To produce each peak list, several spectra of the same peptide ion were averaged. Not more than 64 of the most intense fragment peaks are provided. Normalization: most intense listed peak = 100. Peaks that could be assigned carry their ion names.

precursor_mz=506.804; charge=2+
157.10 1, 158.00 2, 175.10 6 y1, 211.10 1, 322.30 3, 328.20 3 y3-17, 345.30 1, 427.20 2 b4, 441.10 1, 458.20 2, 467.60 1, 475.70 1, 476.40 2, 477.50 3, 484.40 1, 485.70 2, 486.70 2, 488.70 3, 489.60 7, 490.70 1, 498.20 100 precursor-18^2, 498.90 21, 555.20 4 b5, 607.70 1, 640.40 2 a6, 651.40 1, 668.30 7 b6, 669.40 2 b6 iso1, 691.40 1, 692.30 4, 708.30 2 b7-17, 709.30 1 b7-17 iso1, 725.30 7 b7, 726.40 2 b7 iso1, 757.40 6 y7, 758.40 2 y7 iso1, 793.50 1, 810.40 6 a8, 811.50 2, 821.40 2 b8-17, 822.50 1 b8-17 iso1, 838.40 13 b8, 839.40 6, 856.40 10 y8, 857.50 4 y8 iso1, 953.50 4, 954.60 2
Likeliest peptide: RVGNQLGLR [0.99]
Elemental formula: C42H77N17O12 | Intensity explained: 69% | Bonds covered: 7 of 8 | Organism: Escherichia coli

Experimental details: The sample was prepared from Escherichia coli. Frag. method: CID. Fragment tolerance: 0.5 m/z.